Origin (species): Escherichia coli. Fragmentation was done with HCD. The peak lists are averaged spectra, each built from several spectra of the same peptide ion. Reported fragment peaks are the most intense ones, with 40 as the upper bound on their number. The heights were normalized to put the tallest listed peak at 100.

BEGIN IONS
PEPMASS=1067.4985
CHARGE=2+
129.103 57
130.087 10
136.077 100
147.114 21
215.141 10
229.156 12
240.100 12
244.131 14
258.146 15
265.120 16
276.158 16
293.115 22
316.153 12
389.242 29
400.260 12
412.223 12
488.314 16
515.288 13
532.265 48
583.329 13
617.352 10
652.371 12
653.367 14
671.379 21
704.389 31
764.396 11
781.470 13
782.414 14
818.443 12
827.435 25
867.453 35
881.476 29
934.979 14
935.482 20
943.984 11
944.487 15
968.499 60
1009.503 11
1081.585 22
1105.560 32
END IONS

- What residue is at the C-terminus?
  Lysine (K).

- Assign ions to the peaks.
  y1 +K	147.11
y2 +E	276.16
y3 +L	389.24
y4 +V	488.31
y5 +E	617.35
y6 +S	704.39
y7 +Y	867.45
y8 +T	968.50
y9 +L	1081.59
y1-18	129.10
y1-17	130.09
y2-18	258.15
internal LT	215.14
internal TY	265.12
internal YE	293.12
internal SEV	316.15
immonium Y	136.08

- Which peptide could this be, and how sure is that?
  1. DPTATM[Oxidation]YEQLTYSEVLEK (0.99)

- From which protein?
  Uridylate kinase (pyrH, P0A7E9), residues 178 to 195.

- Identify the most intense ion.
  The peak at m/z 136.077 is the ion immonium Y, which here means the immonium ion of tyrosine.

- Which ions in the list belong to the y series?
  y1, y2, y3, y4, y5, y6, y7, y8 and y9.

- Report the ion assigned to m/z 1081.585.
  It is y9 at m/z 1081.585: the last 9 residues (LTYSEVLEK), charge 1+.